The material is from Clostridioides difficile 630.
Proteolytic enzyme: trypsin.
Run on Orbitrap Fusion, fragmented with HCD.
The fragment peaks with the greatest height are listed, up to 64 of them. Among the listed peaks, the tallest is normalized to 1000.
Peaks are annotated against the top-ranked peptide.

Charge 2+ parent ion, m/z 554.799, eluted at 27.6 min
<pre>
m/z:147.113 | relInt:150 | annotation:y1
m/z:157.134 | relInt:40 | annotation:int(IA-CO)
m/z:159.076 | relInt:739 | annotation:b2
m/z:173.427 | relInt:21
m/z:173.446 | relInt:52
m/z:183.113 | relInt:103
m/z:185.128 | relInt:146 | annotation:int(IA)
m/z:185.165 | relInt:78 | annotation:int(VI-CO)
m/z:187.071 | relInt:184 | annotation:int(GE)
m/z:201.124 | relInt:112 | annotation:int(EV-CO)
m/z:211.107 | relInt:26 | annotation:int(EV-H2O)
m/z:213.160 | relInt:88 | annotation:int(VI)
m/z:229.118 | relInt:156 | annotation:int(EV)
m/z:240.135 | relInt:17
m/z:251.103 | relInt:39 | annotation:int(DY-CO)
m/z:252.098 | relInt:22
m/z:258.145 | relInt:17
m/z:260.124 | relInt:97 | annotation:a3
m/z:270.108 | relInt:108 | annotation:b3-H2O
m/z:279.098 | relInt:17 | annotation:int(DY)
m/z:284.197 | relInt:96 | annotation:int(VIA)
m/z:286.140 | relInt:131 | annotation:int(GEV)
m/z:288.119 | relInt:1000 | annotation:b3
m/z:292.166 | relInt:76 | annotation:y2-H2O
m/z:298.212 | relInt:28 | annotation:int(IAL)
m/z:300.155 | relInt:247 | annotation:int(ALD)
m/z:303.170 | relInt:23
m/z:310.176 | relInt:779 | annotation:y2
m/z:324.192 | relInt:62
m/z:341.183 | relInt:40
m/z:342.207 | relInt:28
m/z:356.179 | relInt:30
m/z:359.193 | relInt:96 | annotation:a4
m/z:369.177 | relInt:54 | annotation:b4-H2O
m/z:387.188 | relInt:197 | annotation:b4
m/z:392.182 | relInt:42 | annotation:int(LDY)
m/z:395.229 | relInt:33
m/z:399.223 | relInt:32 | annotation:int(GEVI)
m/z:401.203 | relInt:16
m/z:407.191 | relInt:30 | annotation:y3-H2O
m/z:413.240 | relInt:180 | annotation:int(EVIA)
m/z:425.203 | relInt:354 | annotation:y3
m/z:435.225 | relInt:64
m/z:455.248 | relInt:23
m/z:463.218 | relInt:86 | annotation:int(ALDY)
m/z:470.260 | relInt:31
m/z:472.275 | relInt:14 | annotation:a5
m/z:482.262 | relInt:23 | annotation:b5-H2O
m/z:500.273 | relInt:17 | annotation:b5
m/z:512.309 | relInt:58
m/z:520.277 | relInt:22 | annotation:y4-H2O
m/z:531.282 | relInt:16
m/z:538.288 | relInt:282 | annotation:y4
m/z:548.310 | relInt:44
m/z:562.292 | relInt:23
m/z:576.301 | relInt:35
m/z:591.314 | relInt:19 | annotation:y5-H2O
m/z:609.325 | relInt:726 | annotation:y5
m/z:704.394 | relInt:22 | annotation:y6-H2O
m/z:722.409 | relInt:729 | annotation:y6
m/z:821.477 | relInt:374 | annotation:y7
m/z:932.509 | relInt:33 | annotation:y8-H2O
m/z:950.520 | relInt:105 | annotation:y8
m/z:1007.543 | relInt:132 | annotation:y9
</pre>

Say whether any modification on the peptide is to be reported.
No reportable modification.

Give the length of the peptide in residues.
A total of 10 residues.

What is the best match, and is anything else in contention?
TGEVIALDYK (99%)